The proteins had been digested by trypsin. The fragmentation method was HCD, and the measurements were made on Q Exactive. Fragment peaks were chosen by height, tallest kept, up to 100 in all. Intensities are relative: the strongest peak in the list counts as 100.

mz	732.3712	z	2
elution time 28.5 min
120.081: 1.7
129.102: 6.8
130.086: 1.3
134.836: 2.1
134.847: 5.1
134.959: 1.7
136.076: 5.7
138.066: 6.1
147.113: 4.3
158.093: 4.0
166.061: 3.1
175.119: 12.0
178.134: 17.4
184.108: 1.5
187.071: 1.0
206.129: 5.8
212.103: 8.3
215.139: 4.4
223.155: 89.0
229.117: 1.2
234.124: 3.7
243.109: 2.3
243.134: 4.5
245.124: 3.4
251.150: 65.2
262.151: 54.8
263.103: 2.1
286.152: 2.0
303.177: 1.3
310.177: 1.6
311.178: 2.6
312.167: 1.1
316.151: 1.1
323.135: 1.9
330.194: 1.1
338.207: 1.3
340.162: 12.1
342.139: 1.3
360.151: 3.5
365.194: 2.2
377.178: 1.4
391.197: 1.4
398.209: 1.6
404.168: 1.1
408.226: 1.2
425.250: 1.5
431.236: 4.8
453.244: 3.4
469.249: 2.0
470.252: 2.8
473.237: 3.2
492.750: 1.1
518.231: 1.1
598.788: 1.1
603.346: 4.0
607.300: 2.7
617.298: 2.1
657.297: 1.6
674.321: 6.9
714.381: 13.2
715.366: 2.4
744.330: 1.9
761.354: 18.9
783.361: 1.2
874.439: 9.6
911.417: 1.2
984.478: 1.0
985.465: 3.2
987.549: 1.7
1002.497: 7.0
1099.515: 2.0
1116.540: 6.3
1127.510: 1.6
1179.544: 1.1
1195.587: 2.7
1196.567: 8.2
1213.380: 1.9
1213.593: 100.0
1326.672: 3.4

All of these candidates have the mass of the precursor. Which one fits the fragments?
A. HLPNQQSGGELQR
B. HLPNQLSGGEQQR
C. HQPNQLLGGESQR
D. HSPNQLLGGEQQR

B, peptide HLPNQLSGGEQQR. Looking at matched b and y ions, we get 9 for A, 13 for B, 3 for C and 6 for D.

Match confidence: confident
Peak annotations: y11 1213.59, a2 223.16, b2 251.15, y7 761.35, int PNQ 340.16, y1 175.12, y8 874.44, int PN 212.10, y11-NH3 1196.57, y9 1002.50, y6 674.32, y10 1116.54, y3 431.24, y1-NH3 158.09, y12 1326.67, int LPNQ 453.24, y9-NH3 985.47, y11-H2O 1195.59, y11(2+) 607.30, int NQ 243.11, y5 617.30, y10-NH3 1099.52, y2-NH3 286.15, y7-NH3 744.33, y6-NH3 657.30, int PN-CO 184.11, y2 303.18, b3-H2O 330.19, y9-H2O(2+) 492.75, y11-NH3(2+) 598.79, int GE 187.07, y9-H2O 984.48